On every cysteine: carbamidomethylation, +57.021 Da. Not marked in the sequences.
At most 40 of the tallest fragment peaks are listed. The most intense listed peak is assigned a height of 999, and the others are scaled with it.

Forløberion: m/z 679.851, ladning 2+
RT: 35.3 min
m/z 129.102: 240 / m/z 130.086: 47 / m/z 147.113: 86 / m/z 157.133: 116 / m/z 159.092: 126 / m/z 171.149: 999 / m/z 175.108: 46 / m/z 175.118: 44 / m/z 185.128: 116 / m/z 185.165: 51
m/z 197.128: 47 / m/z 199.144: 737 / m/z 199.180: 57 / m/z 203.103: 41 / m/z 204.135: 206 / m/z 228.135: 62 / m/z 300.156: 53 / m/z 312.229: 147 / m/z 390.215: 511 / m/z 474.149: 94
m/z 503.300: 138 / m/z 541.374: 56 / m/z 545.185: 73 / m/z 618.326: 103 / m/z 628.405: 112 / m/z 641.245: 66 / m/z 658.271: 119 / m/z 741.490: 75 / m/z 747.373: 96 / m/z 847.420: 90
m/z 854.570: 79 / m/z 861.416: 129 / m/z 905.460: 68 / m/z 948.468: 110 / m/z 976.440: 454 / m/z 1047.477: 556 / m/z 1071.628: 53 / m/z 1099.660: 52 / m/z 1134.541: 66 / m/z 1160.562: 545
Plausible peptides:
* VVLADNEDIWGK, secure, 99%
Modifications: none
Monoisotopic mass: 1357.6878 Da
Intensity explained: 80%
Bond coverage: 10 of 11
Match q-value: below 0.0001
From protein: Metalloprotease (Fjoh_4716, A5FAR0)
Protein positions: 81-92
Species: Flavobacterium johnsoniae
Measured neutral mass: 1357.687 Da
Residues whose order the peaks leave open: none
Fragment matches:
m/z 171.15: a(2)
m/z 199.14: b(2)
m/z 1047.48: y(9)
m/z 1160.56: y(10)
m/z 390.22: y(3)
m/z 976.44: y(8)
m/z 129.10: y(1)-18
m/z 204.14: y(2)
m/z 312.23: b(3)
m/z 503.30: y(4)
m/z 861.42: y(7)
m/z 159.09: imm. W
m/z 185.13: internal LA
m/z 157.13: internal LA-28
m/z 618.33: y(5)
m/z 747.37: y(6)
m/z 474.15: internal DNED
m/z 147.11: y(1)
m/z 300.16: internal LAD
m/z 130.09: y(1)-17

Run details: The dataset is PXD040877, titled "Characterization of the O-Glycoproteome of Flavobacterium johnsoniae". Source species: Flavobacterium johnsoniae UW101. The sample: strain: UW101; extract: SDS-PAGE gel bands, trypsin digest. Enzyme used for proteolysis: trypsin. Recorded on Orbitrap Fusion Lumos.